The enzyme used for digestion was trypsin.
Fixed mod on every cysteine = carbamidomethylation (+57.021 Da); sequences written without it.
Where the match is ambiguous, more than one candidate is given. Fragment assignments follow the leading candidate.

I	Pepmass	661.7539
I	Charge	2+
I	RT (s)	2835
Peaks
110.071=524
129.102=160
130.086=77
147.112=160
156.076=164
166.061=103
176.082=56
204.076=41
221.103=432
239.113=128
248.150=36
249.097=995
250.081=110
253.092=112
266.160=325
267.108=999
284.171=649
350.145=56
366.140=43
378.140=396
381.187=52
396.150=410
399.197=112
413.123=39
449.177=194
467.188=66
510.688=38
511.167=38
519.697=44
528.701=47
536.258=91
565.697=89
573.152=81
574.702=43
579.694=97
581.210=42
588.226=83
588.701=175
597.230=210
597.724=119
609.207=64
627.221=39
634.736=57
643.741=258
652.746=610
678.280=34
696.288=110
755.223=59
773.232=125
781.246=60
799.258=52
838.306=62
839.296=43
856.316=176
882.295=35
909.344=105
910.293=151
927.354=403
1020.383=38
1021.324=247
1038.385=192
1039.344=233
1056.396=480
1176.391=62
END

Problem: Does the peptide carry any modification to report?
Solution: None.

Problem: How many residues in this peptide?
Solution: Residues: 10.

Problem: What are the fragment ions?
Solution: [(110.071, "immonium H"), (129.102, "y1-H2O"), (130.086, "y1-NH3"), (147.112, "y1"), (239.113, "a2"), (249.097, "b2-H2O"), (253.092, "internal-HD"), (266.160, "y2-H2O"), (267.108, "b2"), (284.171, "y2"), (378.140, "b3-H2O"), (381.187, "y3-H2O"), (396.150, "b3"), (399.197, "y3"), (413.123, "internal-CHD"), (449.177, "b4-H2O"), (467.188, "b4"), (511.167, "b8-H2O²⁺"), (519.697, "y8-H2O²⁺"), (528.701, "y8²⁺"), (536.258, "y4"), (573.152, "internal-CCHD"), (579.694, "b9-H2O²⁺"), (588.226, "y9-H2O²⁺"), (588.701, "b9²⁺"), (597.230, "y9²⁺"), (609.207, "b5-H2O"), (627.221, "b5"), (652.746, "prec-H2O²⁺"), (678.280, "y5-H2O"), (696.288, "y5"), (838.306, "y6-H2O"), (839.296, "y6-NH3"), (856.316, "y6"), (909.344, "y7-H2O"), (927.354, "y7"), (1021.324, "b8-H2O"), (1038.385, "y8-H2O"), (1056.396, "y8"), (1176.391, "b9")]

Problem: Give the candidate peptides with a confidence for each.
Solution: EHEACCHDHK, 99%

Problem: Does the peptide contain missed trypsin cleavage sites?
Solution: None were missed.

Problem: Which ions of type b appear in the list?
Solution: b2, b3, b4, b5 and b9.

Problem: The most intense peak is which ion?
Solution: Identity of m/z 267.108: b2 - the first 2 residues (EH), charge 1+.